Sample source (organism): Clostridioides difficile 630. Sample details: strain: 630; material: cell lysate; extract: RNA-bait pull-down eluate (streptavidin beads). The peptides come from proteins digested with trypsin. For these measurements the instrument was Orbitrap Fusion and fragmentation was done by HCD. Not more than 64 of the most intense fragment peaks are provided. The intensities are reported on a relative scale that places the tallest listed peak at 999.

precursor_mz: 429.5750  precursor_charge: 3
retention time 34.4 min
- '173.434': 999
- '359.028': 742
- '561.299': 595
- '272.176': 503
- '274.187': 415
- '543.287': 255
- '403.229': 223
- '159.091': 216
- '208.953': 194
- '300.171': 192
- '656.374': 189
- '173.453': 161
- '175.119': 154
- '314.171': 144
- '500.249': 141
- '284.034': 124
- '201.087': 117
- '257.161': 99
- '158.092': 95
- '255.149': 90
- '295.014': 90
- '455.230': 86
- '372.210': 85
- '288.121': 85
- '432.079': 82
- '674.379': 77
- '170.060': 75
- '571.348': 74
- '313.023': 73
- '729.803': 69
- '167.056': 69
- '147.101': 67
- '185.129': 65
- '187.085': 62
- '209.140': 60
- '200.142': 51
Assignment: WIAELLGTEVR, very high
Cleavages seen: 7 of 10 | Residues the ladder does not order: W1-I2, A3-E4, G7-T8
Fragment ions:
561.299: y5
272.176: a2
274.187: y2
543.287: y5-H2O
403.229: y3
159.091: immonium W
300.171: b2
656.374: y6-H2O
175.119: y1
314.171: int IAE
500.249: b4
201.087: int AE
257.161: y2-NH3
158.092: y1-NH3
288.121: int GTE
674.379: y6
185.129: int IA